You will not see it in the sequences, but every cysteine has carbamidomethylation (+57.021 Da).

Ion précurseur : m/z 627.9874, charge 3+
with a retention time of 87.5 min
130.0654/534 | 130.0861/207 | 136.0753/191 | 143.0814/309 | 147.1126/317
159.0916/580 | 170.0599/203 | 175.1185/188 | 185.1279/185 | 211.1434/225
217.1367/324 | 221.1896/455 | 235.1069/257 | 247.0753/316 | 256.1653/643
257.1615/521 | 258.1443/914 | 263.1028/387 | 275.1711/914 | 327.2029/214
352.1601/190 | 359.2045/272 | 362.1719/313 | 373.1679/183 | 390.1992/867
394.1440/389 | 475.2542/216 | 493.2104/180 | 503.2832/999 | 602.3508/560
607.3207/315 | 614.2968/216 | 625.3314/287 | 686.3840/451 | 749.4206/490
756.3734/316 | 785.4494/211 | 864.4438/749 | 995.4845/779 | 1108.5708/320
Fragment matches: 130.0861 y1-NH3 | 143.0814 b2 | 147.1126 y1 | 185.1279 internal AL | 235.1069 internal DF-CO | 247.0753 internal MD | 256.1653 b3 | 257.1615 y2-H2O | 258.1443 y2-NH3 | 263.1028 internal DF | 275.1711 y2 | 327.2029 b4 | 362.1719 internal DFV | 373.1679 y3-NH3 | 390.1992 y3 | 394.1440 internal MDF | 475.2542 internal DFVL | 493.2104 internal MDFV | 503.2832 y4 | 602.3508 y5 | 625.3314 b8-H2O | 749.4206 y6 | 756.3734 b9-H2O | 864.4438 y7 | 995.4845 y8 | 1108.5708 y9
Sequence: AALAGGTTMIMDFVLDQK
P(correct): 99%
Elemental formula: C82H136N20O26S2
Monoisotopic mass: 1880.9376 Da
Bond coverage: 12 of 17
Source protein: dihydropyrimidinase (DPMN_006551, A0A9D4MVN4)
Protein's organism: Dreissena polymorpha
Precursor neutral mass: 1880.940 Da

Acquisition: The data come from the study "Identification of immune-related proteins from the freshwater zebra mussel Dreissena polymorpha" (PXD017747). The sample was sourced from Dreissena polymorpha. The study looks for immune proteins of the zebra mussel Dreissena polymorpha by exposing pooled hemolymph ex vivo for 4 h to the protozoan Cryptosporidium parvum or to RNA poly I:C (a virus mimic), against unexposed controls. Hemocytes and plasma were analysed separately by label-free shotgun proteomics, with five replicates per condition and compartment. Proteins were proteolysed with trypsin. For these measurements the instrument was Q Exactive HF.